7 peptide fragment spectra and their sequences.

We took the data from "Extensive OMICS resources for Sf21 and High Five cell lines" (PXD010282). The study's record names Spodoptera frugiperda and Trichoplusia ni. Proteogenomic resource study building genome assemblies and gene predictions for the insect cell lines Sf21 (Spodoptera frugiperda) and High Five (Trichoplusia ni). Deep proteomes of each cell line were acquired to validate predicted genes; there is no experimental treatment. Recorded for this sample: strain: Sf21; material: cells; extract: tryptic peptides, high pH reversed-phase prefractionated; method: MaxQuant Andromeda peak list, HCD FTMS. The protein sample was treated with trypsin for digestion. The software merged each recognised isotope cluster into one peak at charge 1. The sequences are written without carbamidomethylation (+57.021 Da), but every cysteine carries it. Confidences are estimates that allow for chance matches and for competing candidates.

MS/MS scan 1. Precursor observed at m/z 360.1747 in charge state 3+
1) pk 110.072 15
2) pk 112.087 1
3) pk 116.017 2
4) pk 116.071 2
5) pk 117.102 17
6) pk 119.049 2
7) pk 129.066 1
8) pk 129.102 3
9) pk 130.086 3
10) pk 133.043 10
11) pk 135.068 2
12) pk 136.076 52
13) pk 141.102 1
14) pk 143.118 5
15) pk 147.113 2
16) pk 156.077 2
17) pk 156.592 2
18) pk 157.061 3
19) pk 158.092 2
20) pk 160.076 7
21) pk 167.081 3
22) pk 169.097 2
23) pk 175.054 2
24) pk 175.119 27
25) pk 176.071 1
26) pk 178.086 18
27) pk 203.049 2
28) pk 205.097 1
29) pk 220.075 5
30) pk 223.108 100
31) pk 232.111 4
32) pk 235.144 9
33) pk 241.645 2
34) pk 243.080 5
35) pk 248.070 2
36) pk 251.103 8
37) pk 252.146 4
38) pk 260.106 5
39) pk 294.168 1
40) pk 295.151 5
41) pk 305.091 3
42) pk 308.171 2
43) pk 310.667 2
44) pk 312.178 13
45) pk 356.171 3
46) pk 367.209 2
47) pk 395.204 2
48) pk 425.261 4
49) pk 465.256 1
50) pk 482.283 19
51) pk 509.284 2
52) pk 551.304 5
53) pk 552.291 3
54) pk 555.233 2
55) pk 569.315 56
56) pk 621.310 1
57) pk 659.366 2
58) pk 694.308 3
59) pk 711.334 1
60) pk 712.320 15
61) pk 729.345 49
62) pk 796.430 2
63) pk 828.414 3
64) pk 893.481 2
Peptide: SYVCSGLHR (confidence 0.99)
Peak assignments:
175.119,y1
312.178,y2
156.592,y2^2+
425.261,y3
482.283,y4
241.645,y4^2+
569.315,y5
729.345,y6
828.414,y7
251.103,b2
158.092,y1-NH3
294.168,y2-H2O
295.151,y2-NH3
465.256,y4-NH3
551.304,y5-H2O
552.291,y5-NH3
711.334,y6-H2O
712.320,y6-NH3
356.171,y6-H2O^2+
223.108,a2
220.075,int. CS-CO
232.111,int. VC-CO
248.070,int. CS
260.106,int. VC
305.091,int. CSG
308.171,int. GLH
395.204,int. SGLH
110.072,imm(H)
112.087,imm(R-NH3)
133.043,imm(C(cam))
136.076,imm(Y)

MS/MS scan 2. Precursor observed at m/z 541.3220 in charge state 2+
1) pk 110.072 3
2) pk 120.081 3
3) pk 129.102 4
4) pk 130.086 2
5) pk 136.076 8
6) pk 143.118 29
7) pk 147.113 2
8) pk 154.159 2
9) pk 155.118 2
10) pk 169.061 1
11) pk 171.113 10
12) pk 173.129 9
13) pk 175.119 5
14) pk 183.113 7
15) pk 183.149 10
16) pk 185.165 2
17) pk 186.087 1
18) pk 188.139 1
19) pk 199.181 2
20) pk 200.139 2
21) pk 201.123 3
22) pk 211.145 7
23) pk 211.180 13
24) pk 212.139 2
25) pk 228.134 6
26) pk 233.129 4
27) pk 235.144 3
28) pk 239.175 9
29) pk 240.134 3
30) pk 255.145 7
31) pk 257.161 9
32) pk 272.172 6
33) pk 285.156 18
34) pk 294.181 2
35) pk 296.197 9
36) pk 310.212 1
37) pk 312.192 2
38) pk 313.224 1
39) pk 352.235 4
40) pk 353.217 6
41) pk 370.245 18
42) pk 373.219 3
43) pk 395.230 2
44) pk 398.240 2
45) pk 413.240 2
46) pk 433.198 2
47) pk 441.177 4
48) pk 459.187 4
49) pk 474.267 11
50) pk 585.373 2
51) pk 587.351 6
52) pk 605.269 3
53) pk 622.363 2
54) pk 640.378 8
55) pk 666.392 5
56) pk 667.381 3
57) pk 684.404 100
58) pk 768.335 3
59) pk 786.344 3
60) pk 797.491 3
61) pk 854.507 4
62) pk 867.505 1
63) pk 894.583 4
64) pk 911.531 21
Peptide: GLGGLPLTTPR (confidence 0.99)
Peak assignments:
175.119,y1
272.172,y2
373.219,y3
474.267,y4
587.351,y5
294.181,y5^2+
684.404,y6
797.491,y7
854.507,y8
911.531,y9
171.113,b2
228.134,b3
285.156,b4
398.240,b5
255.145,y2-NH3
666.392,y6-H2O
667.381,y6-NH3
143.118,a2
200.139,a3
257.161,a4
370.245,a5
183.149,int. LP-CO
211.145,int. LP
312.192,int. PLT
413.240,int. PLTT

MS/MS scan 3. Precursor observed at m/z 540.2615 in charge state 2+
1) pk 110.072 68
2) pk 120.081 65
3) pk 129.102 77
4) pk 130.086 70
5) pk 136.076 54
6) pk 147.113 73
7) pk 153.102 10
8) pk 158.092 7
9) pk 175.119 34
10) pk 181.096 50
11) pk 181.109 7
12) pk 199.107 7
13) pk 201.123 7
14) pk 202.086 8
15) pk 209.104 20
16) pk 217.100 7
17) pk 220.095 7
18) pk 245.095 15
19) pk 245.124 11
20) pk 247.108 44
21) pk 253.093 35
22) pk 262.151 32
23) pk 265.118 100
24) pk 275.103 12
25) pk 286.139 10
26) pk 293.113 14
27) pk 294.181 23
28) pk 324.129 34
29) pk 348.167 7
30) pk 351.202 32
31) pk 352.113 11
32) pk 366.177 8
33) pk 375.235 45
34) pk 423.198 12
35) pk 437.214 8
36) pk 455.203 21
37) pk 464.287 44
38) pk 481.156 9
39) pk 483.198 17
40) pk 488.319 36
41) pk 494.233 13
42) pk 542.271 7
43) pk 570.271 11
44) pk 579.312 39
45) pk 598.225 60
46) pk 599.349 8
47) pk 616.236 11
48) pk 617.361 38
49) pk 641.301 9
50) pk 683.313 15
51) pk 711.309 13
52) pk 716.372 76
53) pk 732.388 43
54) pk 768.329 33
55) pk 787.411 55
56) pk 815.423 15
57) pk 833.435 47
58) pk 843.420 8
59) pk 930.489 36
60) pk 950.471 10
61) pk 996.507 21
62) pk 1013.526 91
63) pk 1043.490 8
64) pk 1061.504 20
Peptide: EYAHDIGFK (confidence 0.99)
Peak assignments:
147.113,y1
294.181,y2
351.202,y3
464.287,y4
579.312,y5
716.372,y6
787.411,y7
950.471,y8
293.113,b2
616.236,b5
129.102,y1-H2O
130.086,y1-NH3
275.103,b2-H2O
483.198,b4-H2O
598.225,b5-H2O
711.309,b6-H2O
768.329,b7-H2O
265.118,a2
181.109,int. AH-CO
209.104,int. AH
253.093,int. HD
286.139,int. DIG
324.129,int. AHD
366.177,int. HDI
423.198,int. HDIG
437.214,int. AHDI
110.072,imm(H)
120.081,imm(F)
136.076,imm(Y)

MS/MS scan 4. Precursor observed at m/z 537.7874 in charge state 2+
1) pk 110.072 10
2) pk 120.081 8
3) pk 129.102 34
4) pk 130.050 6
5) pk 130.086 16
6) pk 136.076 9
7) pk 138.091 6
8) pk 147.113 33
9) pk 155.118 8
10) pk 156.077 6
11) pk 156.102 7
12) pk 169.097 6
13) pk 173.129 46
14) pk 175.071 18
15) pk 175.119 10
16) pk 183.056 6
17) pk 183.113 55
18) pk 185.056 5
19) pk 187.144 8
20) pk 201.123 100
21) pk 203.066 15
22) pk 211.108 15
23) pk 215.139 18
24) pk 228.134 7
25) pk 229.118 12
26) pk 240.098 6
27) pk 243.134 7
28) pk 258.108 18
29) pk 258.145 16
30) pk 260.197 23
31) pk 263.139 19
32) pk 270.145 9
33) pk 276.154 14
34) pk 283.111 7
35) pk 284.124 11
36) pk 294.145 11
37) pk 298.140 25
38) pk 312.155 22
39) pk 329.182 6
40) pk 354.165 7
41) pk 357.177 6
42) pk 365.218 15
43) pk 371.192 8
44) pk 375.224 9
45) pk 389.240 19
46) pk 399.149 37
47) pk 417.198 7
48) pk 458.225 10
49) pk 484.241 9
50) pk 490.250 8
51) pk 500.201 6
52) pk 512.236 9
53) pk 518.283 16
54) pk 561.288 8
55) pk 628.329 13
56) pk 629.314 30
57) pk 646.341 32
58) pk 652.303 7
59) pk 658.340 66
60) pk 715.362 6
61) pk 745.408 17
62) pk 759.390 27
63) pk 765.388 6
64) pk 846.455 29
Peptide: EVTVQELEK (confidence 0.99)
Peak assignments:
147.113,y1
276.154,y2
389.240,y3
518.283,y4
646.341,y5
745.408,y6
846.455,y7
229.118,b2
129.102,y1-H2O
130.086,y1-NH3
258.145,y2-H2O
628.329,y5-H2O
629.314,y5-NH3
211.108,b2-H2O
312.155,b3-H2O
201.123,a2
329.182,int. TVQ
357.177,int. VQE
371.192,int. QEL
458.225,int. TVQE

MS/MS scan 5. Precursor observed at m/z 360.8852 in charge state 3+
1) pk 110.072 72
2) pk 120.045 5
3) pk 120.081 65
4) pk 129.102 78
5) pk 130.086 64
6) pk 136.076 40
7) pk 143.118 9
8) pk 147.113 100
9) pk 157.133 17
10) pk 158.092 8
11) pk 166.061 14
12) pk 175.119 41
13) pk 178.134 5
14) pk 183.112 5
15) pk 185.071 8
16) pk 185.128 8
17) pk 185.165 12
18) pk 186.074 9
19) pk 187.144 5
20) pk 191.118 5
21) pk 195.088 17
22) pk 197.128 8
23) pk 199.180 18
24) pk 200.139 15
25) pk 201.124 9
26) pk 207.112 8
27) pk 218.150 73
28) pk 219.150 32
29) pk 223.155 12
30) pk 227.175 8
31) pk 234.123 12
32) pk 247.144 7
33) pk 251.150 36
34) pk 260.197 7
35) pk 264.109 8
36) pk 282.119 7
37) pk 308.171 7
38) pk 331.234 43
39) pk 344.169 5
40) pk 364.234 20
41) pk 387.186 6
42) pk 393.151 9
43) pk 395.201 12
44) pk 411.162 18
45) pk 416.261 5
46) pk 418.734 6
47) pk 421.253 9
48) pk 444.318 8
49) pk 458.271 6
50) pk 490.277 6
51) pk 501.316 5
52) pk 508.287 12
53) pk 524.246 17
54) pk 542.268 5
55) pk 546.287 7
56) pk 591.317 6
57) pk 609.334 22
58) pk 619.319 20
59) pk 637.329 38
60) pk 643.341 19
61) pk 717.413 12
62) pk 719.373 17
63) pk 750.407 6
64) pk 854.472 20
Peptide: LLHGSEILAK (confidence 0.99)
Peak assignments:
147.113,y1
218.150,y2
331.234,y3
444.318,y4
717.413,y7
854.472,y8
227.175,b2
364.234,b3
421.253,b4
508.287,b5
637.329,b6
750.407,b7
129.102,y1-H2O
130.086,y1-NH3
200.139,y2-H2O
201.124,y2-NH3
418.734,y8-H2O^2+
490.277,b5-H2O
619.319,b6-H2O
199.180,a2
609.334,a6
157.133,int. LA-CO
185.128,int. LA
195.088,int. HG
223.155,int. LH-CO
251.150,int. LH
264.109,int. HGS-H2O
282.119,int. HGS
308.171,int. LHG
387.186,int. GSEI
395.201,int. LHGS
411.162,int. HGSE
110.072,imm(H)

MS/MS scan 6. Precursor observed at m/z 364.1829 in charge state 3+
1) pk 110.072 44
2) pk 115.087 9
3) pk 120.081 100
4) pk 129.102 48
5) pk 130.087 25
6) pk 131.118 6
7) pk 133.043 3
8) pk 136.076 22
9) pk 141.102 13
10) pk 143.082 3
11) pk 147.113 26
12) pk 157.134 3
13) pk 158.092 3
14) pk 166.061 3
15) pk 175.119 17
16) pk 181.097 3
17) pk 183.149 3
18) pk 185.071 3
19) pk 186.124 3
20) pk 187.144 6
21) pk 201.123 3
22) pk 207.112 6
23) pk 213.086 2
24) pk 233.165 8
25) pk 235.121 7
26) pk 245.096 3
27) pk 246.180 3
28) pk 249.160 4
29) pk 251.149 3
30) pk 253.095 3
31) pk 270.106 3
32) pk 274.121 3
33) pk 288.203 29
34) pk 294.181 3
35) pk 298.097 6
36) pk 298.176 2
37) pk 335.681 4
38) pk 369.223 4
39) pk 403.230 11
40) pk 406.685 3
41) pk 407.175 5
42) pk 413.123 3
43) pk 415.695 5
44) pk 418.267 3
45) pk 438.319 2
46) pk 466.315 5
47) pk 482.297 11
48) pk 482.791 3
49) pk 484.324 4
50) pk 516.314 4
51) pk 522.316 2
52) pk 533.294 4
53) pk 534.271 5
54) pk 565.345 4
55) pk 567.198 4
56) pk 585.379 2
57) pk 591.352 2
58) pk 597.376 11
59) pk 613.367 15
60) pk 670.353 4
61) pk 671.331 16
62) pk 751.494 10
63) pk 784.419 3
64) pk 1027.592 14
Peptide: FLCHDATVK (confidence 0.99)
Peak assignments:
147.113,y1
246.180,y2
418.267,y4
533.294,y5
670.353,y6
335.681,y6^2+
415.695,y7^2+
129.102,y1-H2O
130.087,y1-NH3
201.123,y4-NH3^2+
406.685,y7-H2O^2+
233.165,a2
413.123,int. CHD
110.072,imm(H)
120.081,imm(F)
133.043,imm(C(cam))

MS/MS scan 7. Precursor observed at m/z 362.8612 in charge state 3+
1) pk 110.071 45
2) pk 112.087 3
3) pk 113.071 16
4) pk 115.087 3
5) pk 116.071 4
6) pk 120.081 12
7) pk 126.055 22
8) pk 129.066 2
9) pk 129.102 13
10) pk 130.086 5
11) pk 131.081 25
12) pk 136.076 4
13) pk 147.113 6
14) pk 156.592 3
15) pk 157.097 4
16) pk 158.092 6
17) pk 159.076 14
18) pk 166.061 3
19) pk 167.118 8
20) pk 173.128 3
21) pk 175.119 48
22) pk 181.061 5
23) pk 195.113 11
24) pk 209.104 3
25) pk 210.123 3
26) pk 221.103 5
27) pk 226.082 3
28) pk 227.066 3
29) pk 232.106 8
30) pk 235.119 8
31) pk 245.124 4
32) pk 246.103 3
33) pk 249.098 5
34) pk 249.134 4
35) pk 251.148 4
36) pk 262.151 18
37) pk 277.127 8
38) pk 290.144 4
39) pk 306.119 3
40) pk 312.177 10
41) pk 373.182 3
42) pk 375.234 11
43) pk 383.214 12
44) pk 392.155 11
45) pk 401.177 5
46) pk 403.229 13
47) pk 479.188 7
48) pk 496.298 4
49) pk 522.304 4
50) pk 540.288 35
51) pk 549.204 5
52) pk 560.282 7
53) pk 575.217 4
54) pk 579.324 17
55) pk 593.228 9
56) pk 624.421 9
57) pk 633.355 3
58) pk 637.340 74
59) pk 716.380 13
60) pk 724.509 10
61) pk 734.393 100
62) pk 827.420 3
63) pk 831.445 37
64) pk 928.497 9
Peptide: GTPPPPHLDR (confidence 0.99)
Peak assignments:
175.119,y1
290.144,y2
403.229,y3
540.288,y4
637.340,y5
734.393,y6
831.445,y7
928.497,y8
159.076,b2
158.092,y1-NH3
716.380,y6-H2O
131.081,a2
167.118,int. PP-CO
195.113,int. PP
235.119,int. PH
251.148,int. HL
560.282,int. PPHLD
110.071,imm(H)
112.087,imm(R-NH3)